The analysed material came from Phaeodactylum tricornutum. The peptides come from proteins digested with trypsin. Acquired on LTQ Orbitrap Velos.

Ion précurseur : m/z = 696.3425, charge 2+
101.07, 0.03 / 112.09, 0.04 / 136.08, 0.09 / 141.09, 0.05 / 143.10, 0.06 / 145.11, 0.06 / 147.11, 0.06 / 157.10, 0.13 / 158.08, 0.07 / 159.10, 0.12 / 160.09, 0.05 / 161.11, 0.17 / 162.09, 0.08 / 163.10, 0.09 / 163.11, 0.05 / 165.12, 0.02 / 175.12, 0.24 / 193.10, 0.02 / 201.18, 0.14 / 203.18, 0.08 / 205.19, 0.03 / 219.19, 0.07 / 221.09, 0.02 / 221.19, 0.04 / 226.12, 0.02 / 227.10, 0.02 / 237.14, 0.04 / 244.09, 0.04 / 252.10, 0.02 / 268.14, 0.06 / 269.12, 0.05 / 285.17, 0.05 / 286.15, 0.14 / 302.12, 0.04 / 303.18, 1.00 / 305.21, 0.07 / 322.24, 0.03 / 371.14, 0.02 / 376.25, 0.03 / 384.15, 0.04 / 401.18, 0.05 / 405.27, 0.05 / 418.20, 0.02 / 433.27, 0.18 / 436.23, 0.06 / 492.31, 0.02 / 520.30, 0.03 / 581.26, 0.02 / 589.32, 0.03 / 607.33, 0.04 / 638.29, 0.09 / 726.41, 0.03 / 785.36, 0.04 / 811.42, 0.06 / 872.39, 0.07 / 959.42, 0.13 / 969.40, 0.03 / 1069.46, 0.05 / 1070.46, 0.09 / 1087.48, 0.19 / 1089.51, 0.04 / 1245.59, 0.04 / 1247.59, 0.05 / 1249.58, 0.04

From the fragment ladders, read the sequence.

With m/z 696.3425 and charge 2+, the precursor has a neutral mass of 1390.670 Da.

The y-ion series, read from the C-terminus, with a start of 19.018 (water plus a proton):
y1 175.12: +156.10 = R
y2 303.18: +128.06 = Q
y3 418.20: +115.02 = D
y4 581.26: +163.06 = Y
y5 638.29: +57.03 = G
y6 785.36: +147.07 = F
y7 872.39: +87.03 = S
y8 959.42: +87.03 = S
Subtracting the last y ion from MH+: 432.26 = Q with the terminal +304.21

Reading from the N-terminal end, the b series starts at a proton (1.007):
b1 433.27: +432.26 = Q with the terminal +304.21
b2 520.30: +87.03 = S
b3 607.33: +87.03 = S
b5 811.42: +204.09 = possibly F + G (order not shown)
b7 1089.51: +278.09 = possibly D + Y, or F + M, or M + M(+15.99) (order not shown)
Last b ion to whole peptide (MH+, less water): 284.16 = possibly Q + R (order not shown)

Peptide match (+304.21)-QSSFGYDQR; calc. mass 1390.678 Da.

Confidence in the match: secure
Assigned peaks: imm Q at 101.07, imm R-NH3 at 112.09, imm Y at 136.08, y1 at 175.12, internal-GY-CO at 193.10, internal-GY at 221.09, internal-DQ at 244.09, y2-H2O at 285.17, y2-NH3 at 286.15, y2 at 303.18, whole tag at 305.21, y3-NH3 at 401.18, a1 at 405.27, y3 at 418.20, b1 at 433.27, a2 at 492.31, b2 at 520.30, y4 at 581.26, b3-H2O at 589.32, b3 at 607.33, y5 at 638.29, y6 at 785.36, b5 at 811.42, y7 at 872.39, y8 at 959.42, b7 at 1089.51